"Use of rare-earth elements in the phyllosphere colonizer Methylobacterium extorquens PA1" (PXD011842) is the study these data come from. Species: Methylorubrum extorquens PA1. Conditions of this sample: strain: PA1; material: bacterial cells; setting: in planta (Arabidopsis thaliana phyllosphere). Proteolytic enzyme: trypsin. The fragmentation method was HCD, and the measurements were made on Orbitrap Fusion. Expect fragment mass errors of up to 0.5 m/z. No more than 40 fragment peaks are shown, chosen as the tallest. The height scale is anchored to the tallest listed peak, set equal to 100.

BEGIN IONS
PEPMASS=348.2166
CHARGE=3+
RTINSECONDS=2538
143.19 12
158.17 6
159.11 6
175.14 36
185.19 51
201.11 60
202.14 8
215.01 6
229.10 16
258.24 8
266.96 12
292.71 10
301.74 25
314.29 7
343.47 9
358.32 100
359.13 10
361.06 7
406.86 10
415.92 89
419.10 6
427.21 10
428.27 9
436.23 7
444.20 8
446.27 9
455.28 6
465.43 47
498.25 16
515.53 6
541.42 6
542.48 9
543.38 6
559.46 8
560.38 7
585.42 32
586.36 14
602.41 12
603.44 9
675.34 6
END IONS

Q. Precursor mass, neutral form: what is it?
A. That works out to 1041.628 Da: (m/z − 1.00728) × 3.

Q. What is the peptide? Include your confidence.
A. LVDLSAIRR, probability 99%

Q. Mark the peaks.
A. 175.14: y1+; 444.20: y3+; 515.53: y4+; 258.24: y4++; 602.41: y5+; 301.74: y5++; 358.32: y6++; 415.92: y7++; 465.43: y8++; 158.17: y1-NH3+; 314.29: y2-NH3+; 427.21: y3-NH3+; 292.71: y5-H2O++; 406.86: y7-H2O++; 185.19: a2+

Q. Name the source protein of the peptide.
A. Polyhydroxyalkanoate depolymerase (KEC54_03285, A0AAX3WGD9), residues 334 to 342 (shared; other genes: 2).

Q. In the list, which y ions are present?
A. y1, y3, y4, y5, y6, y7 and y8.